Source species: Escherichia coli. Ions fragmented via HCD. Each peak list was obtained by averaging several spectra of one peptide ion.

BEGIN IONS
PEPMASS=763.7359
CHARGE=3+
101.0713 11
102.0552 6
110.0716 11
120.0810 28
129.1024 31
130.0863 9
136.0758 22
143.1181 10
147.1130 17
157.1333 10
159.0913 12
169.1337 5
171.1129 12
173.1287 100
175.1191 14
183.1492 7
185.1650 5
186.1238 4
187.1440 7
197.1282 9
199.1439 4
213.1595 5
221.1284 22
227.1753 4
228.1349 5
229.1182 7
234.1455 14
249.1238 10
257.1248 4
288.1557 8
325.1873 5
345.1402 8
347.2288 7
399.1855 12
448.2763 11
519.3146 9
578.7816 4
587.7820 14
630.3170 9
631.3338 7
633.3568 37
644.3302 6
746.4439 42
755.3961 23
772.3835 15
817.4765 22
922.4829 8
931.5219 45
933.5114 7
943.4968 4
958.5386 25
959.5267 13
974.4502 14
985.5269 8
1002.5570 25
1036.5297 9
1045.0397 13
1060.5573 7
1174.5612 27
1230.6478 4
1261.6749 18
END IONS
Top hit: SISEQGKLTDDLANAINATLSK - very high
Formula: C96H165N27O37 | Calculated monoisotopic mass: 2288.1860 Da | Intensity explained: 61% | Order not fixed by the main ion series: S1-I2, E4-D11
Ions assigned: immonium Q at 101.0713, immonium E at 102.0552, y1-H2O at 129.1024, y1-NH3 at 130.0863, y1 at 147.1130, a2 at 173.1287, int(GK) at 186.1238, int(IN) at 228.1349, int(DL) at 229.1182, y2 at 234.1455, int(ANA) at 257.1248, b3 at 288.1557, int(SEQ) at 345.1402, y3 at 347.2288, b4-H2O at 399.1855, y4 at 448.2763, y5 at 519.3146, b11-H2O^2 at 578.7816, b11^2 at 587.7820, y6 at 633.3568, b12^2 at 644.3302, y7 at 746.4439, b15^2 at 772.3835, y8 at 817.4765, y9 at 931.5219, y10-NH3 at 985.5269, y10 at 1002.5570, y20-NH3^2 at 1036.5297, y20^2 at 1045.0397, b11 at 1174.5612